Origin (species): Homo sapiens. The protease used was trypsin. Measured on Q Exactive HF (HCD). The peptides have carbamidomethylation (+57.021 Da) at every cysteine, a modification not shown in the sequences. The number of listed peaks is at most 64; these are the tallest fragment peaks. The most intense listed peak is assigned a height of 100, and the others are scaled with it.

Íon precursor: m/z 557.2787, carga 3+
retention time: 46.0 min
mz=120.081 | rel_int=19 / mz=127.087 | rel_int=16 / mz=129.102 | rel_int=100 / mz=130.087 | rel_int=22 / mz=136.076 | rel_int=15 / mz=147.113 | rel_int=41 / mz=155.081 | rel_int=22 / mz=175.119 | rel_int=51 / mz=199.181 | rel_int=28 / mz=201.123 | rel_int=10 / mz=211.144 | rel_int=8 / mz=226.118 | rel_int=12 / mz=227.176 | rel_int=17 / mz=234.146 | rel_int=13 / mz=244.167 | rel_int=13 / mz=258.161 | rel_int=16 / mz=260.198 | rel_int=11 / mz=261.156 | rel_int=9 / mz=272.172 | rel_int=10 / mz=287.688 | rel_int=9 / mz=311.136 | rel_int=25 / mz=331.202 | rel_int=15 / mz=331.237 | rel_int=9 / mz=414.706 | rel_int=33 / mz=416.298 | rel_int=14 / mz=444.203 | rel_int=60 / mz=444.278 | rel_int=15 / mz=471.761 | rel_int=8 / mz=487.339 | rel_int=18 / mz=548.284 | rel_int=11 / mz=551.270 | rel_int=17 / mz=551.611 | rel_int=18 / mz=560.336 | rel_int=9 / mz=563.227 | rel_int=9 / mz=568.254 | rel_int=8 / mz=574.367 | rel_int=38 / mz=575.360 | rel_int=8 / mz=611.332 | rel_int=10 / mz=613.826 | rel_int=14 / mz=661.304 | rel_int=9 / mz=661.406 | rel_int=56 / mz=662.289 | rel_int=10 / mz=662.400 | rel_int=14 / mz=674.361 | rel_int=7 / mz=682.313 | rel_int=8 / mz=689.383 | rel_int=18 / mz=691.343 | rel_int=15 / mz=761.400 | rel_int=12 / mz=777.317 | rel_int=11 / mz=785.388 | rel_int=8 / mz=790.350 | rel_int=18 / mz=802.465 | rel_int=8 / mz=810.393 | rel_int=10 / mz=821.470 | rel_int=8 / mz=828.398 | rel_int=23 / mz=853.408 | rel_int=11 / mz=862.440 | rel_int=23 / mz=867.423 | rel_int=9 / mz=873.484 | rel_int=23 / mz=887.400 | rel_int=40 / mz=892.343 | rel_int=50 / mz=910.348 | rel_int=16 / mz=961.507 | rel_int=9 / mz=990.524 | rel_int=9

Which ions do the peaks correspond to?
175.119,y1 +R
416.298,y3 +LK
487.339,y4 +A
244.167,y4(2+)
574.367,y5 +S
287.688,y5(2+)
661.406,y6 +S
331.202,y6(2+)
990.524,y9 +DDV
613.826,y11(2+) +HV
910.348,b8
563.227,b5-H2O
662.289,b6-H2O
777.317,b7-H2O
892.343,b8-H2O
551.270,precursor-H2O(3+)
551.611,precursor-NH3(3+)

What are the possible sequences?
EGEQHVDDVSSALKR
Chance of being right: 0.99
Runners-up: none found

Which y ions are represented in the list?
y1, y3, y4, y5, y6, y9 and y11.

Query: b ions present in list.
b8.